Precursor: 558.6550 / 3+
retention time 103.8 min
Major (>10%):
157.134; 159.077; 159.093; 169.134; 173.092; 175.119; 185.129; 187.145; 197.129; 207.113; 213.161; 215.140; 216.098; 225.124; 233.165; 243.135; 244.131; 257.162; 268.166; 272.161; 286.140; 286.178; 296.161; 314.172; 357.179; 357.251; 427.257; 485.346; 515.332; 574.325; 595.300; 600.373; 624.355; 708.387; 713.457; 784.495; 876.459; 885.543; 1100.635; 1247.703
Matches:
#1 (ac)-LSALFSQTALDKPLK (high)
Mods: acetylation on the N-terminus; Monoisotopic mass: 1672.9400 Da; Backbone bonds with an ion: 10 of 14; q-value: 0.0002; Source protein: Aminopeptidase (101743240, I3VR81); Position in protein: 694-708; Measured neutral mass: 1672.943 Da; Stretches of unproven order: L1-S2, S6-Q7, P13-K15
Peak assignments: int. AL-CO at 157.13 | int. SA at 159.08 | int. TA at 173.09 | int. AL at 185.13 | a2 at 215.14 | int. SQ at 216.10 | b2-H2O at 225.12 | b2 at 243.14 | int. DK at 244.13 | int. SAL at 272.16 | a3 at 286.18 | b3-H2O at 296.16 | b3 at 314.17 | y3 at 357.25 | b4 at 427.26 | y4 at 485.35 | b5 at 574.33 | y5 at 600.37 | y11++ at 624.36 | y6 at 713.46 | y7 at 784.50 | y8 at 885.54 | y10 at 1100.64 | y11 at 1247.70

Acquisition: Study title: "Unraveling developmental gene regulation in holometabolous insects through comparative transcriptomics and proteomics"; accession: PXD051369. The sample is from Bombyx mori. Recorded for this sample: material: whole animal; time: pupa, day 3 post-pupation; stage: pupa. The peptides result from digestion with trypsin. The measurements used Orbitrap Exploris 480 as the mass spectrometer and HCD for fragmentation.